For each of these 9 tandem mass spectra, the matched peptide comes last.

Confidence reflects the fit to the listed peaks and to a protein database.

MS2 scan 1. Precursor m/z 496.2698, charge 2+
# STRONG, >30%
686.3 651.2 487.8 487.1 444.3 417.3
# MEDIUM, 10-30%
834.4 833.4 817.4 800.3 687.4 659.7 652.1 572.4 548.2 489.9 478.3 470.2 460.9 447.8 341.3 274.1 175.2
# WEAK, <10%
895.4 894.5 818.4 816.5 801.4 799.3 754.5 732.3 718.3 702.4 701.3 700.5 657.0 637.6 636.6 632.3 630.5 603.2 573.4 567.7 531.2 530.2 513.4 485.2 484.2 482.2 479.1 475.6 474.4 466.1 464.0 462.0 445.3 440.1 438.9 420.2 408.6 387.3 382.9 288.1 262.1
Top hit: ASFNQGLVR 99%
Fragment annotation:
m/z 175.2: y1+
m/z 274.1: y2+
m/z 288.1: b3-H2O+
m/z 387.3: y3+
m/z 417.3: y7++
m/z 420.2: b4+
m/z 444.3: y4+
m/z 445.3: y4+ 13C
m/z 460.9: y8++
m/z 487.1: precursor-H2O++
m/z 530.2: b5-H2O+
m/z 531.2: b5-NH3+
m/z 548.2: b5+
m/z 572.4: y5+
m/z 573.4: y5+ 13C
m/z 686.3: y6+
m/z 687.4: y6+ 13C
m/z 701.3: b7-NH3+
m/z 718.3: b7+
m/z 799.3: b8-H2O+
m/z 816.5: y7-NH3+
m/z 817.4: b8+
m/z 818.4: b8+ 13C
m/z 833.4: y7+

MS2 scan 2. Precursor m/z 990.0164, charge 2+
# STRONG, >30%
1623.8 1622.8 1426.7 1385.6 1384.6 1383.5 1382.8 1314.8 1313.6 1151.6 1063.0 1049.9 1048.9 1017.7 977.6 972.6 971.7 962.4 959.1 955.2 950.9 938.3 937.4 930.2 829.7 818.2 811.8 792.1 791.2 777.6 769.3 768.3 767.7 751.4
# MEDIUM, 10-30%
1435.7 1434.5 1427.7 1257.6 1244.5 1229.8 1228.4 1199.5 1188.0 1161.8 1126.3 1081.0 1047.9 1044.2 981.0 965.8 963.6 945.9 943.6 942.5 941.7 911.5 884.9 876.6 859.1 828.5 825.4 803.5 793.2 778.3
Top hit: KVEPVLGGFDADNYVTVR 90%
Fragment annotation:
m/z 751.4: y6+
m/z 811.8: y15++
m/z 876.6: y16++
m/z 937.4: y8+
m/z 981.0: precursor-H2O++
m/z 1199.5: y10+
m/z 1228.4: b12+
m/z 1313.6: y12+
m/z 1426.7: y13+
m/z 1427.7: y13+ 13C
m/z 1622.8: y15+
m/z 1623.8: y15+ 13C

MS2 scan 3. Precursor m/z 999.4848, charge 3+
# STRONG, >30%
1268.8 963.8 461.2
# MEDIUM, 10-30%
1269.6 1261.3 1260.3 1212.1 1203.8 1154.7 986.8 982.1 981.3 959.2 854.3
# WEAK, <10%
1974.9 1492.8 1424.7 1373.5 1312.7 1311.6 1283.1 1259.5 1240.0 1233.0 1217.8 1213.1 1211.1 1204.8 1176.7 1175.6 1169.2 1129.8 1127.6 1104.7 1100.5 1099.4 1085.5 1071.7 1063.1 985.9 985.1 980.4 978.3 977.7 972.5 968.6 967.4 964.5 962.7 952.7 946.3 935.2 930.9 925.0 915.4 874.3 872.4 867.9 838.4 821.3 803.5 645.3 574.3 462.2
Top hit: YAVTKPLAAC[+57.0215]C[+57.0215]GAGANEYNINLAIPC[+57.0215]GK 90%
Fragment annotation:
m/z 461.2: y4+
m/z 462.2: y4+ 13C
m/z 574.3: y5+
m/z 645.3: y6+
m/z 803.5: b16++
m/z 854.3: y8-H2O+
m/z 867.9: b17++
m/z 872.4: y8+
m/z 915.4: b9+
m/z 1063.1: b20++
m/z 1099.4: y10+
m/z 1100.5: y10+ 13C
m/z 1169.2: y22++
m/z 1176.7: b22++
m/z 1212.1: b23++
m/z 1217.8: y23++
m/z 1268.8: b24++

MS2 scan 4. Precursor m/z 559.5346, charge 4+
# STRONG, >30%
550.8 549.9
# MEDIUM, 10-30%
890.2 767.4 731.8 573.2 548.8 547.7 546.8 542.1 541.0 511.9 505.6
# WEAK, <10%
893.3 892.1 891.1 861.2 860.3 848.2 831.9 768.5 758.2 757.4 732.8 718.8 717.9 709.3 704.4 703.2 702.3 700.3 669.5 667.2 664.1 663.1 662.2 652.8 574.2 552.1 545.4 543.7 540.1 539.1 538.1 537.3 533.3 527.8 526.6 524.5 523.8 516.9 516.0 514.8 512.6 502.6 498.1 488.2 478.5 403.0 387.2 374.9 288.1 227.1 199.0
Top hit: ILASQSHHSSVWEAEGLDIR 99%
Fragment annotation:
m/z 227.1: b2+
m/z 288.1: y2+
m/z 573.2: y5+
m/z 574.2: y5+ 13C
m/z 702.3: y6+
m/z 703.2: y6+ 13C
m/z 731.8: b13++
m/z 767.4: b14++
m/z 831.9: b15++

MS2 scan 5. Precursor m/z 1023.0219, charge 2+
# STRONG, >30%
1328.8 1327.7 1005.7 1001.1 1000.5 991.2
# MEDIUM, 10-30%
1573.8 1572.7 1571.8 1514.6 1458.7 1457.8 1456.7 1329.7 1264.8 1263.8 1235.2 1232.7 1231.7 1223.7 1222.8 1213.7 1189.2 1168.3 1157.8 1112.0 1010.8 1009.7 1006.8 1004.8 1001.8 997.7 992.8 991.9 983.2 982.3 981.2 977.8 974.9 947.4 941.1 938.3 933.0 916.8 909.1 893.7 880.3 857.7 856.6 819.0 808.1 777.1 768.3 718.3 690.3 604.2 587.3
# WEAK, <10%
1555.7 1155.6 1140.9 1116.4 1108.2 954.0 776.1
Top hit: FPASADEPLNM[+15.9949]LGVIQAQK 90%
Fragment annotation:
m/z 587.3: y5+
m/z 690.3: a7+
m/z 718.3: b7+
m/z 856.6: y8+ or y16-H2O++
m/z 1327.7: y12+
m/z 1328.8: y12+ 13C
m/z 1456.7: y13+
m/z 1457.8: y13+ 13C
m/z 1571.8: y14+ or b15+

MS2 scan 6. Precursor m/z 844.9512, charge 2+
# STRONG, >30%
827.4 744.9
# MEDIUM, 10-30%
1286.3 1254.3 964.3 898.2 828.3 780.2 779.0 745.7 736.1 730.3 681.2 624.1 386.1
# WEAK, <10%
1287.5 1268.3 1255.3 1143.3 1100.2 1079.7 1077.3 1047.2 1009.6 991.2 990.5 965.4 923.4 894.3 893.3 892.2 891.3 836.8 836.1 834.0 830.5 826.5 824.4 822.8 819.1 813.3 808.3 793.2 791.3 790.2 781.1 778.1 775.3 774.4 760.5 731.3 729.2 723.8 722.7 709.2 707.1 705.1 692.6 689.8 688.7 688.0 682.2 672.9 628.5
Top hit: SIPANEIAIVGGTGSFR 90%
Fragment annotation:
m/z 624.1: y6+
m/z 681.2: y7+
m/z 682.2: y7+ 13C
m/z 707.1: b7-H2O+
m/z 744.9: y15++
m/z 780.2: y8+
m/z 781.1: y8+ 13C
m/z 891.3: b9-H2O+
m/z 893.3: y9+
m/z 964.3: y10+
m/z 965.4: y10+ 13C
m/z 990.5: b10-H2O+
m/z 1077.3: y11+

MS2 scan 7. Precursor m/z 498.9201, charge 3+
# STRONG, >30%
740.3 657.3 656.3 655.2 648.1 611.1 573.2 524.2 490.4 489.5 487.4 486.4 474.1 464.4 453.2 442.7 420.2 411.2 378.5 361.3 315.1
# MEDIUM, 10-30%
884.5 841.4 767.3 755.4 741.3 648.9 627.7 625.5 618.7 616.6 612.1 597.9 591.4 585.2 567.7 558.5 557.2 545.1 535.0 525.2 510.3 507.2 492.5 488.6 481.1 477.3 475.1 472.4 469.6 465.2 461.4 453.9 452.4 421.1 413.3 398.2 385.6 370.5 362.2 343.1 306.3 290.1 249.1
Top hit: AKEDLVVESYDAR 99%
Fragment annotation:
m/z 343.1: y3-H2O+
m/z 361.3: y3+
m/z 378.5: b7++
m/z 420.2: y7++
m/z 442.7: b8++
m/z 477.3: b9-H2O++
m/z 486.4: b9++
m/z 524.2: y4+
m/z 525.2: y4+ 13C
m/z 557.2: b5+
m/z 567.7: b10++
m/z 625.5: b11++
m/z 648.1: y11++
m/z 656.3: b6+
m/z 740.3: y6+
m/z 741.3: y6+ 13C
m/z 755.4: b7+

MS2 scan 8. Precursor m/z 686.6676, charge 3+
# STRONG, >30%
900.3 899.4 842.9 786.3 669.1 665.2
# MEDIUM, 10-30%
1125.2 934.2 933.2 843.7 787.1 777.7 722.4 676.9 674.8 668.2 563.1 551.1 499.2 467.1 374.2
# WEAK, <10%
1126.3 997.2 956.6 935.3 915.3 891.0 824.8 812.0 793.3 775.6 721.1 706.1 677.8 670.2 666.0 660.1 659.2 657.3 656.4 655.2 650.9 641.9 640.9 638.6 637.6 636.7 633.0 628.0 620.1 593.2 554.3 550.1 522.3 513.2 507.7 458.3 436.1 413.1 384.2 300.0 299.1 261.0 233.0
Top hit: KFESTLSGM[+15.9949]QPDTALAM[+15.9949]AK 99%
Fragment annotation:
m/z 458.3: y9-H2O++
m/z 467.1: y9++
m/z 499.2: b9++
m/z 522.3: y10-H2O++
m/z 563.1: b10++
m/z 593.2: b5+
m/z 669.1: b12++
m/z 676.9: y13++
m/z 793.3: b7+
m/z 812.0: b15++

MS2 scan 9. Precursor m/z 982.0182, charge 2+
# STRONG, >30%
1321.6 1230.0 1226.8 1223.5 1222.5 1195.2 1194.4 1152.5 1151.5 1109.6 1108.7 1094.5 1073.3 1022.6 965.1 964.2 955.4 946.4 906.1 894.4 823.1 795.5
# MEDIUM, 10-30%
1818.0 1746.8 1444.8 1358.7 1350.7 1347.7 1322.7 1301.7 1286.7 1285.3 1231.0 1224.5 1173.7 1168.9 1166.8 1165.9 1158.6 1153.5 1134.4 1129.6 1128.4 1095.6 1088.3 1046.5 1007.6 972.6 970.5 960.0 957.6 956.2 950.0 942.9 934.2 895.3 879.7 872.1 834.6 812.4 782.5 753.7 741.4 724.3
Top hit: NTISLLVAGSNSSSLDSVAK 90%
Fragment annotation:
m/z 724.3: b7-NH3+
m/z 741.4: b7+
m/z 795.5: b8-NH3+
m/z 812.4: b8+
m/z 1007.6: y10+
m/z 1094.5: y11+
m/z 1095.6: y11+ 13C
m/z 1134.4: y12-NH3+
m/z 1151.5: y12+
m/z 1152.5: y12+ 13C
m/z 1222.5: y13+
m/z 1223.5: y13+ 13C
m/z 1321.6: y14+
m/z 1322.7: y14+ 13C
m/z 1444.8: b15+

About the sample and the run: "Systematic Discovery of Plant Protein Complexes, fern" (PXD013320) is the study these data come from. This sample is of Ceratopteris richardii origin. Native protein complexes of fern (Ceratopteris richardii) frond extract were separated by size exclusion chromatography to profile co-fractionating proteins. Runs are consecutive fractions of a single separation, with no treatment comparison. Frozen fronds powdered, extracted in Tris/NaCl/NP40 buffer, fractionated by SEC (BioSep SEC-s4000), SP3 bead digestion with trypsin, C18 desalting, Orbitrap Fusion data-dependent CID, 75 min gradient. The sample was digested using trypsin. The instrument used was Orbitrap Fusion. Expect fragment mass errors of up to 0.5 m/z.